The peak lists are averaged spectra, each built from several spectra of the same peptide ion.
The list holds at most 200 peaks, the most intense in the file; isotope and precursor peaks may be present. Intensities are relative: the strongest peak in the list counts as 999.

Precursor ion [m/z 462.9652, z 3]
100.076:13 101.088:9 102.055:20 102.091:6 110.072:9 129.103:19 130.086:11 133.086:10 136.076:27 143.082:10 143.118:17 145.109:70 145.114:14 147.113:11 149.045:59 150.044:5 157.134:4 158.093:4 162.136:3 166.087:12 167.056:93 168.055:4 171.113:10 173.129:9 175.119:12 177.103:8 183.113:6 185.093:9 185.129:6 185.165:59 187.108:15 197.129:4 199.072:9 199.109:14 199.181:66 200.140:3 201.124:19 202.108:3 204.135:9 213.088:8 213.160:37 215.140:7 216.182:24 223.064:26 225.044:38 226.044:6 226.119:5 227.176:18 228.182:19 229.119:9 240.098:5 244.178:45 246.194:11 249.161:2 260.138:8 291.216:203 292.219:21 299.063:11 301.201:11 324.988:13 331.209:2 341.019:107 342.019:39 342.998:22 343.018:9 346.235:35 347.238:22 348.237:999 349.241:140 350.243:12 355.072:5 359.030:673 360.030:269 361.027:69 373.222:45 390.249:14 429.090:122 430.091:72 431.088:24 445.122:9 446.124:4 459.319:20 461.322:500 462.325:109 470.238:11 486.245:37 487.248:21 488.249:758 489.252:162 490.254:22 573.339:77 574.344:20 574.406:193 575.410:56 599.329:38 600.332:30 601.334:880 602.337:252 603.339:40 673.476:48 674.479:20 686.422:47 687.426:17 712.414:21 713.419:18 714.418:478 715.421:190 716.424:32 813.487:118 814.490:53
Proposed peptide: [+144.1021]-VEDLIVLLGK[+144.1021]
Confidence in the match: 99%
Mods: an iTRAQ 4-plex tag on the N-terminus and an iTRAQ 4-plex tag on K10
Formula: C59[13C]6H115N13[15N]2O17
Calculated mass: 1385.8737 Da
Share of listed intensity explained: 72%
Order taken from the database: none
Peak identities: 102.055 (immonium E); 143.118 (internal LG-CO); 145.109 (whole tag); 171.113 (internal LG); 185.165 (internal IV-CO); 199.181 (internal LI-CO); 201.124 (internal DL-CO); 213.160 (internal IV); 216.182 (a1); 227.176 (internal LI); 229.119 (internal DL); 244.178 (b1); 291.216 (y1); 292.219 (y1 isotope); 331.209 (y2-NH3); 348.237 (y2); 349.241 (y2 isotope); 350.243 (y2 2nd isotope); 373.222 (b2); 461.322 (y3); 462.325 (y3 isotope); 470.238 (b3-H2O); 488.249 (b3); 489.252 (b3 isotope); 490.254 (b3 2nd isotope); 573.339 (a4); 574.344 (a4 isotope); 574.406 (y4); 575.410 (y4 isotope); 601.334 (b4); 602.337 (b4 isotope); 603.339 (b4 2nd isotope); 673.476 (y5); 674.479 (y5 isotope); 686.422 (a5); 687.426 (a5 isotope); 714.418 (b5); 715.421 (b5 isotope); 716.424 (b5 2nd isotope); 813.487 (b6); 814.490 (b6 isotope)

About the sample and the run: Source organism: Plasmodium falciparum. Precursor fragmentation: HCD.